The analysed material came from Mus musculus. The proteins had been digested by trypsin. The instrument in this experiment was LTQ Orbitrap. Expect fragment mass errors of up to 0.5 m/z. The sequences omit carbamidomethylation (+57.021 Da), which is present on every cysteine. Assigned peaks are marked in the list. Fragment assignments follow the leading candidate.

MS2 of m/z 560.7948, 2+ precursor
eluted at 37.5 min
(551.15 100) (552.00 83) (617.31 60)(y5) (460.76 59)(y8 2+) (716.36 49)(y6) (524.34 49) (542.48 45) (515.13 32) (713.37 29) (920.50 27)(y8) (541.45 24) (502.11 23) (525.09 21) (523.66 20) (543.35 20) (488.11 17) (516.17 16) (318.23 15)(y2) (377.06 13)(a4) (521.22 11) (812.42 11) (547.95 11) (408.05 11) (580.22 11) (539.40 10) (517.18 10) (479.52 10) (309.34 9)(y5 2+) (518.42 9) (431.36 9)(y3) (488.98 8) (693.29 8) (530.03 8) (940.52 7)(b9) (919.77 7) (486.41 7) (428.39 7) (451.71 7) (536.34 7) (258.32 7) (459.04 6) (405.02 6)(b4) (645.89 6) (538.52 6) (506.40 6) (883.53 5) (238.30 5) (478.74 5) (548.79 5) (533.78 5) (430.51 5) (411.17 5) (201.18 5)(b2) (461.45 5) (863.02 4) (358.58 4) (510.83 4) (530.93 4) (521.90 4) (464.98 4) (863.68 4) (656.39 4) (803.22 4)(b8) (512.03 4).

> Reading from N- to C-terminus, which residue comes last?
Arginine [R].

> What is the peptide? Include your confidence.
#1 AEGFVDALHR[Label:13C(6)] (0.99)

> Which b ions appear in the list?
b2, b4, b8 and b9.